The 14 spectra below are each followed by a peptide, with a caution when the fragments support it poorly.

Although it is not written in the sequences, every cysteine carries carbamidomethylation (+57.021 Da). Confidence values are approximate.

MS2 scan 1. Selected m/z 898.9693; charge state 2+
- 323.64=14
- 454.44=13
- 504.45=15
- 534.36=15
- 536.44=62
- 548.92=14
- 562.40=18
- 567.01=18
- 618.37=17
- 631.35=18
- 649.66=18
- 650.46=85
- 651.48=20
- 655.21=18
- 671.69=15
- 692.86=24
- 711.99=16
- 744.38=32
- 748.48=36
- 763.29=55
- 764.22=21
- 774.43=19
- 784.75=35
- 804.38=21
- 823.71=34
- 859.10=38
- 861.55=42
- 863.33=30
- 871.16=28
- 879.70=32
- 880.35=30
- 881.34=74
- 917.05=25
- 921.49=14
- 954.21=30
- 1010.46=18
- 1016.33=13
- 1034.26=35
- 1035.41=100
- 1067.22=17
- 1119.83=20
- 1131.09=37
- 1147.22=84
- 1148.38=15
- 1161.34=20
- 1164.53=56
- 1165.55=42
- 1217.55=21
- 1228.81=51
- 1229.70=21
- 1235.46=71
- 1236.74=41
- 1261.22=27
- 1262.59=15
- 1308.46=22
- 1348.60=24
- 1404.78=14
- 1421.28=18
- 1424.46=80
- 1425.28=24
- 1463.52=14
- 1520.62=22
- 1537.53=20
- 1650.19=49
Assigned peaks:
| m/z | ion |
|---|---|
| 763.29 | y6 |
| 1035.41 | y8 +E(+14.02)E |
| 1164.53 | y9 +E |
| 1235.46 | y10 +A |
| 618.37 | y10^2 |
| 1348.60 | y11 +L |
| 748.48 | y12^2 +F |
| 1034.26 | b9 |
| 1424.46 | b12 +INY |
| 1537.53 | b13 +I |
| 1217.55 | y10-H2O |
| 1016.33 | b9-H2O |
| 1520.62 | b13-NH3 |
| 764.22 | y6 iso1 |
| 1165.55 | y9 iso1 |
| 1425.28 | b12 iso1 |
ID: VSDFLAEE(+14.02)EINYILK (0.45); else VSDFLAEEE(+14.02)INYILK (0.40)

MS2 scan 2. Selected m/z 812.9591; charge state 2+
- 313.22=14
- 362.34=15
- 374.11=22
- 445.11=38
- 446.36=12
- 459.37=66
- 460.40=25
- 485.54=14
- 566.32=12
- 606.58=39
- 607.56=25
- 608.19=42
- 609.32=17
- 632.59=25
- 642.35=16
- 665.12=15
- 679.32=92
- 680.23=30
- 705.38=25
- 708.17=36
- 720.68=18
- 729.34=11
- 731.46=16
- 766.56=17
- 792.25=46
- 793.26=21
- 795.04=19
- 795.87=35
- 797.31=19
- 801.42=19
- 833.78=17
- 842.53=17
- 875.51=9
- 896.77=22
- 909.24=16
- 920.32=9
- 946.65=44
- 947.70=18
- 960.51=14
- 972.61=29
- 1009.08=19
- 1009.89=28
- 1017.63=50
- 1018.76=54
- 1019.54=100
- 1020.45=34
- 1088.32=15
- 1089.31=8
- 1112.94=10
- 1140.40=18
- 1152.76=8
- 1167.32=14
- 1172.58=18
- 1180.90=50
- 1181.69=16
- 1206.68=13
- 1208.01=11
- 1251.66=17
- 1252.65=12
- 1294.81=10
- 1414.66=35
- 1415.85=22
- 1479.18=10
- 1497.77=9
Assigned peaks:
| m/z | ion |
|---|---|
| 362.34 | y3 +SKK |
| 459.37 | y4 +P |
| 606.58 | y5 +F |
| 705.38 | y6 +V |
| 946.65 | y8 +LQ |
| 1017.63 | y9 +A |
| 1180.90 | y10 +Y |
| 1251.66 | y11 +A |
| 1414.66 | y12 +Y |
| 708.17 | y12^2 |
| 374.11 | b3 +(+26.02)-AIY |
| 445.11 | b4 +A |
| 608.19 | b5 +Y |
| 679.32 | b6 +A |
| 792.25 | b7 +L |
| 920.32 | b8 +Q |
| 1019.54 | b9 +V |
| 460.40 | y4 iso1 |
| 609.32 | b5 iso1 |
| 680.23 | b6 iso1 |
| 793.26 | b7 iso1 |
| 947.70 | y8 iso1 |
| 1020.45 | b9 iso1 |
| 1252.65 | y11 iso1 |
| 1415.85 | y12 iso1 |
ID: (+26.02)-AIYAYALQVFPSKK (0.90)

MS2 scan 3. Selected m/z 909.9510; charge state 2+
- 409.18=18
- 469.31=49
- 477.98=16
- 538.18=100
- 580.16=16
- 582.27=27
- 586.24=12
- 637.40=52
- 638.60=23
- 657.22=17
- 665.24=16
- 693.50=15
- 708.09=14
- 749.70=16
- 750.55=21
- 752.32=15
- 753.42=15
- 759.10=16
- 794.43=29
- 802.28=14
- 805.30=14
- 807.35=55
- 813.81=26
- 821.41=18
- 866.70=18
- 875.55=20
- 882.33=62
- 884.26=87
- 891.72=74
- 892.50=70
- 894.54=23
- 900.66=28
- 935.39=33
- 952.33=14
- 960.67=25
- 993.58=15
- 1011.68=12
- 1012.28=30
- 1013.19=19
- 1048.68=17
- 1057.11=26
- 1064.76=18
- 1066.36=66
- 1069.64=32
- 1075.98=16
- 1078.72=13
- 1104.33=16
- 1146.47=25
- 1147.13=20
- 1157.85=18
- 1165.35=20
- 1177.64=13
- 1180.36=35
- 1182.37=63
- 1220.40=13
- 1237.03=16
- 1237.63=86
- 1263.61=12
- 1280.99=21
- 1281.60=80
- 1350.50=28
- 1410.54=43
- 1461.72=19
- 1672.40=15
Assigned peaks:
| m/z | ion |
|---|---|
| 409.18 | y3 +DFK |
| 538.18 | y4 +E |
| 637.40 | y5 +V |
| 750.55 | y6 +L |
| 807.35 | y7 +G |
| 935.39 | y8 +Q |
| 1066.36 | y9 +M |
| 1180.36 | y10 +N |
| 1237.63 | y11 +G |
| 1350.50 | y12 +L |
| 469.31 | b4 |
| 582.27 | b5 +L |
| 753.42 | b7 +GN |
| 884.26 | b8 +M |
| 1012.28 | b9 +Q |
| 1069.64 | b10 +G |
| 1182.37 | b11 +L |
| 1281.60 | b12 +V |
| 1410.54 | b13 +E |
| 1220.40 | y11-NH3 |
| 1461.72 | y13-H2O |
| 1165.35 | b11-NH3 |
| 1263.61 | b12-H2O |
| 1013.19 | b9 iso1 |
ID: (+26.02)-LEAELGNMQGLVEDFK (0.90)

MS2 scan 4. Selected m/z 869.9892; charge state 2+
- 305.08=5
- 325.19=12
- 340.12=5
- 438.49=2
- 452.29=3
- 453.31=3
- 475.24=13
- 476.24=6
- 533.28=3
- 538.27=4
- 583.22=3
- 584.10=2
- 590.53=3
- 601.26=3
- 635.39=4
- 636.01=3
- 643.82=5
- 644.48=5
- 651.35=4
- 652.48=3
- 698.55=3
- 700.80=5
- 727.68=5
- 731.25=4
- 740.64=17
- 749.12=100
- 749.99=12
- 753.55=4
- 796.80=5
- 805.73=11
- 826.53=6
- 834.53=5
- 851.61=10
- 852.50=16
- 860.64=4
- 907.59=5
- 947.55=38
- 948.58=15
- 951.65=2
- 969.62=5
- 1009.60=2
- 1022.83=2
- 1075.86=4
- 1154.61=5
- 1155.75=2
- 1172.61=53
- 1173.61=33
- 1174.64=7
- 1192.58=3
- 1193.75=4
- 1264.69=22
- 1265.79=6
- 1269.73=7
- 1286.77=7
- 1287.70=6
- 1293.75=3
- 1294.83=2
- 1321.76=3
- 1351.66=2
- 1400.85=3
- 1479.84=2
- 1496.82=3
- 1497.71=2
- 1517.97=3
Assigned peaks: nothing assigned
ID: none found

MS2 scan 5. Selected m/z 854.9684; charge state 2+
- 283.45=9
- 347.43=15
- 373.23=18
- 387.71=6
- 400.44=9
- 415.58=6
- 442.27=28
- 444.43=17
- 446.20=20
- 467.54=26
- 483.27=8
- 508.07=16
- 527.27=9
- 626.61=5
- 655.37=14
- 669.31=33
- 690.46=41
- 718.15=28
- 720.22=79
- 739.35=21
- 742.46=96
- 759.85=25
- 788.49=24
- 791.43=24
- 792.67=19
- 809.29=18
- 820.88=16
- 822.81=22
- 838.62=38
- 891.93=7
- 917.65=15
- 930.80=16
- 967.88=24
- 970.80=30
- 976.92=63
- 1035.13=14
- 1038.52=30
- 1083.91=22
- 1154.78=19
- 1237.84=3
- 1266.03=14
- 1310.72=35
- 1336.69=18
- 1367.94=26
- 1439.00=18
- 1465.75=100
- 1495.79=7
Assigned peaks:
| m/z | ion |
|---|---|
| 373.23 | y3 +EPK |
| 444.43 | y4 +A |
| 742.46 | y7 +NLA |
| 970.80 | y9 +DI |
| 1083.91 | y10 +L |
| 1310.72 | y12 +QV |
| 1367.94 | y13 +G |
| 1439.00 | y14 +A |
| 720.22 | y14^2 |
| 527.27 | b5 |
| 626.61 | b6 +V |
| 739.35 | b7 +L |
| 1266.03 | b12 |
| 1336.69 | b13 +A |
| 1465.75 | b14 +E |
| 838.62 | y8-NH3 |
| 1237.84 | a12 |
ID: (+26.02)-MIAGQVLDINLAAEPK (0.85)

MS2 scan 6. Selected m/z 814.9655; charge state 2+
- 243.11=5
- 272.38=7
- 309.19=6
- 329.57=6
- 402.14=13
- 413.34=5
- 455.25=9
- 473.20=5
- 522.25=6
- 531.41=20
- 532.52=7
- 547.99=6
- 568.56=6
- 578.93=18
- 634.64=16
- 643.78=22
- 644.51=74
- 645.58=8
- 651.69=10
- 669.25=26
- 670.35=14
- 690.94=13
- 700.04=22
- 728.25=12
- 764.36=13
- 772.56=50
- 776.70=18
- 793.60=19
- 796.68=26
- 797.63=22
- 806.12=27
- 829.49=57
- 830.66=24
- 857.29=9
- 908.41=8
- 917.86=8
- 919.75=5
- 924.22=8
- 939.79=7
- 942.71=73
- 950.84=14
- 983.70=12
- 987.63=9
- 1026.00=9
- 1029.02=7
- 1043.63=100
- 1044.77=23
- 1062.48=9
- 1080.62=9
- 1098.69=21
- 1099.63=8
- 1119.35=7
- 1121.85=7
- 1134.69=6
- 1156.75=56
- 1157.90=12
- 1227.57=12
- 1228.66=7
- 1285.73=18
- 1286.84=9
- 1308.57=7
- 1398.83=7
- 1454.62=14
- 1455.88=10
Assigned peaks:
| m/z | ion |
|---|---|
| 402.14 | y3 +QVR |
| 531.41 | y4 +E |
| 644.51 | y5 +L |
| 772.56 | y6 +K |
| 829.49 | y7 +G |
| 942.71 | y8 +L |
| 1043.63 | y9 +T |
| 522.25 | y9^2 |
| 1156.75 | y10 +L |
| 578.93 | y10^2 |
| 1285.73 | y11 +E |
| 1398.83 | y12 +L |
| 700.04 | y12^2 |
| 473.20 | b4 |
| 857.29 | b8 |
| 1098.69 | b10 +KL |
| 1227.57 | b11 +E |
| 1454.62 | b13 +QV |
| 728.25 | b13^2 |
| 634.64 | y11-H2O^2 |
| 455.25 | b4-H2O |
| 568.56 | b5-H2O |
| 669.25 | b6-H2O |
| 1080.62 | b10-H2O |
| 806.12 | precursor-H2O^2 |
| 532.52 | y4 iso1 |
| 645.58 | y5 iso1 |
| 670.35 | b6-H2O iso1 |
| 830.66 | y7 iso1 |
| 1044.77 | y9 iso1 |
| 1099.63 | b10 iso1 |
| 1157.90 | y10 iso1 |
| 1228.66 | b11 iso1 |
| 1286.84 | y11 iso1 |
ID: SE(+14.02)LELTLGKLEQVR (0.80)

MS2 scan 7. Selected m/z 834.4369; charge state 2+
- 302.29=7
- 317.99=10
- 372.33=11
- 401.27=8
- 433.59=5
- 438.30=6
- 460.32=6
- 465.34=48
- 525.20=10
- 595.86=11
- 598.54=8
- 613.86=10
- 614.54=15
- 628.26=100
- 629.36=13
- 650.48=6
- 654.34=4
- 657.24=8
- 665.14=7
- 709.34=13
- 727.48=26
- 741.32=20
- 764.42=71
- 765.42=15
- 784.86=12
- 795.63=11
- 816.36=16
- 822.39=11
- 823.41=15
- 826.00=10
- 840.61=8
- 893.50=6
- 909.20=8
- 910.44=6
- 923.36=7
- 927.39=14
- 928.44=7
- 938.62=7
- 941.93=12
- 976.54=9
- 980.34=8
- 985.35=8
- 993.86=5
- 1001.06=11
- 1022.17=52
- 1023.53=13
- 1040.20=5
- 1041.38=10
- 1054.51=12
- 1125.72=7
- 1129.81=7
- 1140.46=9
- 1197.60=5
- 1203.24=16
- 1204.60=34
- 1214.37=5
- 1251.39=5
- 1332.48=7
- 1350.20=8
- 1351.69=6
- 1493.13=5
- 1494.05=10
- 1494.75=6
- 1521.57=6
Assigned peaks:
| m/z | ion |
|---|---|
| 317.99 | y2 +E(+14.02)R |
| 465.34 | y3 +M(+15.99) |
| 628.26 | y4 +Y |
| 741.32 | y5 +I |
| 1054.51 | y8 +LLS |
| 1125.72 | y9 +A |
| 401.27 | b4 |
| 614.54 | b7 +AAA |
| 727.48 | b8 +L |
| 840.61 | b9 +L |
| 927.39 | b10 +S |
| 923.36 | y7-H2O |
| 525.20 | b6-H2O |
| 709.34 | b8-H2O |
| 822.39 | b9-H2O |
| 1332.48 | b13-H2O |
| 629.36 | y4 iso1 |
| 928.44 | b10 iso1 |
ID: SAELAAALLSIYM(+15.99)E(+14.02)R (0.90)

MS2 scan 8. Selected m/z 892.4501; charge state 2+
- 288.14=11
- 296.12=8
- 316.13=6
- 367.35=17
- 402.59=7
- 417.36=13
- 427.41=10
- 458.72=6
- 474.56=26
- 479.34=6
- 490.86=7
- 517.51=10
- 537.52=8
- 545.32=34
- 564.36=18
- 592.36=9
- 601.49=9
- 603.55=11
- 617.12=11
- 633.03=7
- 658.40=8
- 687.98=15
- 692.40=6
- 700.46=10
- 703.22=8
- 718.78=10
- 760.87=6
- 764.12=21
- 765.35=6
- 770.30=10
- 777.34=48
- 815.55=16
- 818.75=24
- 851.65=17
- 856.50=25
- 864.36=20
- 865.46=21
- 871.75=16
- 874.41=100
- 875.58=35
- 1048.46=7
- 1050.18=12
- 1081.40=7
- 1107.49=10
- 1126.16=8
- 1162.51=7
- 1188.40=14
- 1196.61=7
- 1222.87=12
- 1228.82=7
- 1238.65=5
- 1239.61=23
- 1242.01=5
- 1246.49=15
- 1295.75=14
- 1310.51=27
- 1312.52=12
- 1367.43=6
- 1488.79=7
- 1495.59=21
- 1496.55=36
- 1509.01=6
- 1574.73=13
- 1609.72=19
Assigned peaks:
| m/z | ion |
|---|---|
| 288.14 | y2 +IR |
| 417.36 | y3 +E |
| 545.32 | y5 +AG |
| 658.40 | y6 +L |
| 1081.40 | y9 +EM(+15.99)F |
| 1196.61 | y10 +D |
| 1295.75 | y11 +V |
| 1495.59 | y13 +TV |
| 703.22 | b6 |
| 1239.61 | b10 |
| 1310.51 | b11 +A |
| 1367.43 | b12 +G |
| 1496.55 | b13 +E |
| 1609.72 | b14 +I |
ID: (+26.02)-VYTVVDEM(+15.99)FLAGEIR (0.90)

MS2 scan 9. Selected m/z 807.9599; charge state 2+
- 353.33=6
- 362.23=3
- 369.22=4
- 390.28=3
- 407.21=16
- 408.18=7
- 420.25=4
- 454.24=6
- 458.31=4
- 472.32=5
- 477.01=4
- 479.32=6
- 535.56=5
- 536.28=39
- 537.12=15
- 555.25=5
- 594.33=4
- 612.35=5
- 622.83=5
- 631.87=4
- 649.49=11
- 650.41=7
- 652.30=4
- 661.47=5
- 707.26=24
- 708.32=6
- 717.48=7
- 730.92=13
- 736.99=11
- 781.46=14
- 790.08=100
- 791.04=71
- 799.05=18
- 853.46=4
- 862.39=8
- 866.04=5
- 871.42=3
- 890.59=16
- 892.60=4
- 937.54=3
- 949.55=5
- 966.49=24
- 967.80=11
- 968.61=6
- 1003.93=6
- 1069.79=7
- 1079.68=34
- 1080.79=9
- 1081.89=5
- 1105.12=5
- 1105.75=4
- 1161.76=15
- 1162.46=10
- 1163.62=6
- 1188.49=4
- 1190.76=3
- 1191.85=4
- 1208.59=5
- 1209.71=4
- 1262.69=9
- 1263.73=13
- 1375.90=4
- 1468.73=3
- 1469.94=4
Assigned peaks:
| m/z | ion |
|---|---|
| 407.21 | y3 +IM(+15.99)K |
| 536.28 | y4 +E |
| 649.49 | y5 +L |
| 890.59 | y7 +QL |
| 1161.76 | y10 +GTI |
| 1262.69 | y11 +T |
| 631.87 | y11^2 |
| 1375.90 | y12 +L |
| 353.33 | b3 +(+26.02)-VNL |
| 454.24 | b4 +T |
| 612.35 | b6 +GT |
| 853.46 | b8 +IQ |
| 966.49 | b9 +L |
| 1079.68 | b10 +L |
| 1208.59 | b11 +E |
| 1468.73 | b13 +IM(+15.99) |
| 390.28 | y3-NH3 |
| 594.33 | b6-H2O |
| 707.26 | b7-H2O |
| 949.55 | b9-NH3 |
| 1190.76 | b11-H2O |
| 799.05 | precursor-H2O^2 |
| 537.12 | y4 iso1 |
| 1080.79 | b10 iso1 |
| 1209.71 | b11 iso1 |
ID: (+26.02)-VNLTGTIQLLEIM(+15.99)K (0.85)

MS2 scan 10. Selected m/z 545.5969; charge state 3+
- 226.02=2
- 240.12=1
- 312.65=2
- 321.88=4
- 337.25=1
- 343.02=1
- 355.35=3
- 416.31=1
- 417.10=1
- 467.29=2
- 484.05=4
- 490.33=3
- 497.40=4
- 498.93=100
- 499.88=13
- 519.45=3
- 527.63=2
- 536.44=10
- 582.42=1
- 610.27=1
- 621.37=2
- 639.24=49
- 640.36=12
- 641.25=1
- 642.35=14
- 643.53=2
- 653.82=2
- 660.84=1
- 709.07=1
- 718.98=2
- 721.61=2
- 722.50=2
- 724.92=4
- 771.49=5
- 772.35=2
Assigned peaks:
| m/z | ion |
|---|---|
| 642.35 | y5 |
| 321.88 | y5^2 |
| 771.49 | y6 +E |
| 498.93 | y8^2 +PK |
| 724.92 | y12^2 |
| 639.24 | b6 |
| 497.40 | b9^2 +PKE |
| 640.36 | b6 iso1 |
| 643.53 | y5 iso1 |
| 772.35 | y6 iso1 |
ID: GEE(+14.02)GHDPKEPEQLR (0.30)

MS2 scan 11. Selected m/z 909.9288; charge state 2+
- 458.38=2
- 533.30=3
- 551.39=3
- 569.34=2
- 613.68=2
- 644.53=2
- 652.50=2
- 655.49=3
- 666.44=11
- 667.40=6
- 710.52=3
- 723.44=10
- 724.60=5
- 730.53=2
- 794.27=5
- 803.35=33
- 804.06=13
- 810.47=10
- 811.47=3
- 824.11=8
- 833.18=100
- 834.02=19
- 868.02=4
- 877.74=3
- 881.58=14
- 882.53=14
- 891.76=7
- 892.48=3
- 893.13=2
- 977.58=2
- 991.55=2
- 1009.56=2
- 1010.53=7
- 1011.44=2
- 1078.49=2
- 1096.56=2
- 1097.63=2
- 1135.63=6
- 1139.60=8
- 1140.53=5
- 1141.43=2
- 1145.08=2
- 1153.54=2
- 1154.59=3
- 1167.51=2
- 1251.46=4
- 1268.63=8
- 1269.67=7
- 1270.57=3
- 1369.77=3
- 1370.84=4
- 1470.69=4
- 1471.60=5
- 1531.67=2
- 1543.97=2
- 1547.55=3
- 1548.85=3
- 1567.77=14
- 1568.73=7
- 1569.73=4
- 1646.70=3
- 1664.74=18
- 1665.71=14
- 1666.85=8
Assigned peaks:
| m/z | ion |
|---|---|
| 569.34 | y5 |
| 666.44 | y6 +P |
| 723.44 | y7 +G |
| 810.47 | y8 +S |
| 1010.53 | y10 +EA |
| 1139.60 | y11 +E |
| 1268.63 | y12 +E |
| 1369.77 | y13 +T |
| 1470.69 | y14 +T |
| 1567.77 | y15 +P |
| 1664.74 | y16 +P |
| 833.18 | y16^2 |
| 1009.56 | b10 |
| 1096.56 | b11 +S |
| 1153.54 | b12 +G |
| 533.30 | b6-H2O |
| 991.55 | b10-H2O |
| 1078.49 | b11-H2O |
| 1135.63 | b12-H2O |
| 652.50 | a7 |
| 881.58 | y9 or y17^2 |
| 667.40 | y6 iso1 |
| 724.60 | y7 iso1 |
| 811.47 | y8 iso1 |
| 1011.44 | y10 iso1 |
| 1140.53 | y11 iso1 |
| 1269.67 | y12 iso1 |
| 1568.73 | y15 iso1 |
| 1665.71 | y16 iso1 |
ID: GPPPTTEEEASGPPGE(+14.02)PR (0.85)

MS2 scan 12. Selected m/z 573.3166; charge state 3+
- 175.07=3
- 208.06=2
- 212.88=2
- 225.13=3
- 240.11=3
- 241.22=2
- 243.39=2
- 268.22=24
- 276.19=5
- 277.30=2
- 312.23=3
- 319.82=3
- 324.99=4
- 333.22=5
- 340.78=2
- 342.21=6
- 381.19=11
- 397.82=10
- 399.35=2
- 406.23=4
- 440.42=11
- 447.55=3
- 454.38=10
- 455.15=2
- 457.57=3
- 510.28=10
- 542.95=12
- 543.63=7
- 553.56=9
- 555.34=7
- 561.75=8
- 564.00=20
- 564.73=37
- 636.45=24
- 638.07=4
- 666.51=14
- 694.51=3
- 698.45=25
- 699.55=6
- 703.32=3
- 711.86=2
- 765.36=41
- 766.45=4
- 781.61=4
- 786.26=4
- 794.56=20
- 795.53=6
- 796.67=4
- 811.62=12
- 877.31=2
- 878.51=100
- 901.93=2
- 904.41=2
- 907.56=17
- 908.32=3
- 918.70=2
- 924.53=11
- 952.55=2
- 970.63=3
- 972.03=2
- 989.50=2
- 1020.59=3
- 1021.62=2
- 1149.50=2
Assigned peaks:
| m/z | ion |
|---|---|
| 312.23 | y2 +HR |
| 440.42 | y3 +Q |
| 698.45 | y5 +EE |
| 811.62 | y6 +L |
| 406.23 | y6^2 |
| 924.53 | y7 +L |
| 553.56 | b4 |
| 666.51 | b5 +L |
| 794.56 | b6 +Q |
| 907.56 | b7 +L |
| 1020.59 | b8 +L |
| 268.22 | a2 or b4-H2O^2 |
| 699.55 | y5 iso1 |
| 795.53 | b6 iso1 |
| 1021.62 | b8 iso1 |
ID: (+26.02)-LREQLQLLEEQHR (0.75)

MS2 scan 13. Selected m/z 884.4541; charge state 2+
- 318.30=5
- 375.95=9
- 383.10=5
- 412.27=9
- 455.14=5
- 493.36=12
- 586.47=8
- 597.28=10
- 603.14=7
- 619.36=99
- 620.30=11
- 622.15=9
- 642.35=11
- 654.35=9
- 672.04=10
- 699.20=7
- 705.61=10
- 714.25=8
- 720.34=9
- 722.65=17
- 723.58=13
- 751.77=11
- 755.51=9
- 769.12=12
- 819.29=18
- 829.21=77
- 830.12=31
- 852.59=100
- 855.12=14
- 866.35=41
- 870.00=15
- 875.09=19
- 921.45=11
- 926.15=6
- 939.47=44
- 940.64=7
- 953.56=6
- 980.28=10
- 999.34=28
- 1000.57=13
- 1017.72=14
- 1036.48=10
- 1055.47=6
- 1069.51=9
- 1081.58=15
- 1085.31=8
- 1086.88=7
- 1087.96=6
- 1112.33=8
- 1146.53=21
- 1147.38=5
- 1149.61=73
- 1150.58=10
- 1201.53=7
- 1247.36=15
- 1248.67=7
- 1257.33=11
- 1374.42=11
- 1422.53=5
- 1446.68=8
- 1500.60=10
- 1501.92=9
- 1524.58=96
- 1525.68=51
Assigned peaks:
| m/z | ion |
|---|---|
| 619.36 | y5 |
| 829.21 | y7 +PL |
| 999.34 | y9 +GL |
| 1146.53 | y10 +M(+15.99) |
| 1247.36 | y11 +T |
| 1500.60 | y14 +GPV |
| 622.15 | b7 |
| 769.12 | b8 +M(+15.99) |
| 939.47 | b10 +GL |
| 1036.48 | b11 +P |
| 1149.61 | b12 +L |
| 1524.58 | b15 +PM(+31.99)D |
| 714.25 | y6-H2O |
| 921.45 | b10-H2O |
| 620.30 | y5 iso1 |
| 830.12 | y7 iso1 |
| 940.64 | b10 iso1 |
| 1147.38 | y10 iso1 |
| 1150.58 | b12 iso1 |
| 1525.68 | b15 iso1 |
ID: APVGPVTM(+15.99)GLPLPM(+31.99)DPK (0.85)

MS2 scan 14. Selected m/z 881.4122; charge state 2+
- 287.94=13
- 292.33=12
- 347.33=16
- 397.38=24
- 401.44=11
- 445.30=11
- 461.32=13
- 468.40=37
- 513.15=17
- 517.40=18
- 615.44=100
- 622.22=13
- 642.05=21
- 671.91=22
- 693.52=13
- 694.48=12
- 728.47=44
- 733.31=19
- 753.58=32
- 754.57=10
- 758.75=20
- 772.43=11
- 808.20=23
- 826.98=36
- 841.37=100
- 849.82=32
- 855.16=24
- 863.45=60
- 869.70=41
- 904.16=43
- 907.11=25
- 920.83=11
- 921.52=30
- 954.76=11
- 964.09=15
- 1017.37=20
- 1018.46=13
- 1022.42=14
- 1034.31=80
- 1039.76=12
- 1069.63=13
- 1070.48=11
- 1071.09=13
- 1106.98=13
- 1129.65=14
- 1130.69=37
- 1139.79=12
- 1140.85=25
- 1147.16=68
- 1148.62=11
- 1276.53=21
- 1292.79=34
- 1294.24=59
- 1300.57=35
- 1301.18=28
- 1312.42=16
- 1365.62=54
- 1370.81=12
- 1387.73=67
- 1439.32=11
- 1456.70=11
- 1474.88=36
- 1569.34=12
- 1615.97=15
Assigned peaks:
| m/z | ion |
|---|---|
| 397.38 | y3 +SYK |
| 468.40 | y4 +A |
| 615.44 | y5 +F |
| 728.47 | y6 +L |
| 841.37 | y7 +L |
| 954.76 | y8 +I |
| 1069.63 | y9 +D |
| 1140.85 | y10 +A |
| 1300.57 | y11 +C |
| 1387.73 | y12 +S |
| 1474.88 | y13 +S |
| 287.94 | b2 +(+26.02)-M(+15.99)N |
| 622.22 | b5 +SSC |
| 693.52 | b6 +A |
| 808.20 | b7 +D |
| 921.52 | b8 +I |
| 1034.31 | b9 +L |
| 1365.62 | b12 +LFA |
| 1615.97 | b14 +SY |
| 292.33 | y2-H2O |
| 642.05 | y11-H2O^2 |
| 1370.81 | y12-NH3 |
| 1456.70 | y13-H2O |
| 445.30 | b4-NH3 |
| 1017.37 | b9-NH3 |
| 1129.65 | b10-H2O |
| 1276.53 | b11-H2O |
| 347.33 | a3 |
| 1018.46 | b9-NH3 iso1 |
| 1070.48 | y9 iso1 |
ID: (+26.02)-M(+15.99)NSSCADILLFASYK (0.80)

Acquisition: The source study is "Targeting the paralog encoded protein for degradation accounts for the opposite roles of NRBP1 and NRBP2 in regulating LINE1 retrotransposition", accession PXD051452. This one is from Homo sapiens. The study asks how the paralogous pseudokinases NRBP1 and NRBP2 regulate LINE1 retrotransposition. Endogenous NRBP1/2 was immunoprecipitated from MCF-7 cells with an antibody recognising both proteins and compared with a normal rabbit IgG control, in three replicates, to define the interactome. Cleaved with trypsin. Fragment masses are of low resolution, good to about 0.5 m/z.